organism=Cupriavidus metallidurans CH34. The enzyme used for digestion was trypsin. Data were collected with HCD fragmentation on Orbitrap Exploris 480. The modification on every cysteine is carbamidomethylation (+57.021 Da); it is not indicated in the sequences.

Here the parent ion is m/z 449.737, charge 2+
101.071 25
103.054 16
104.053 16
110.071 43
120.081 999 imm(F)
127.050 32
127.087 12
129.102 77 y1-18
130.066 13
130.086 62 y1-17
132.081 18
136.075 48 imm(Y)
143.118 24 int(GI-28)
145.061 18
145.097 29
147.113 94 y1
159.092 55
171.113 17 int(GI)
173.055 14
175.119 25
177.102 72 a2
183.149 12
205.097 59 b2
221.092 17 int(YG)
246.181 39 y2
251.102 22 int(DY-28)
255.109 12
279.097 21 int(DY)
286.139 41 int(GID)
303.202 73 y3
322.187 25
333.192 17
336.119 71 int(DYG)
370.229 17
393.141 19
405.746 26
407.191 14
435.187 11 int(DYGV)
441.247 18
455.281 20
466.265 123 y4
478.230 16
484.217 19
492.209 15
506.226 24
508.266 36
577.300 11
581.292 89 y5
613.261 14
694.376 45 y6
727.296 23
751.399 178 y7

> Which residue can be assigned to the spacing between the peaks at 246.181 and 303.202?
Taking the difference yields 57.021, in agreement with glycine (G), residue mass 57.021.

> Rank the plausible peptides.
FGIDYGVK
Chance of being right: 0.99
Lower-ranked matches: n/a

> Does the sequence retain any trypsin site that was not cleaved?
Missed sites: 0.

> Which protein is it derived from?
Polyprenyl-pyrophosphate binding protein (yceI, Q1LJ50), residues 170 to 177.

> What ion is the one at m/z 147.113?
The peak at m/z 147.113 comes from y1, that is, the last residue (K), charge 1+.

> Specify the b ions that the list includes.
b2.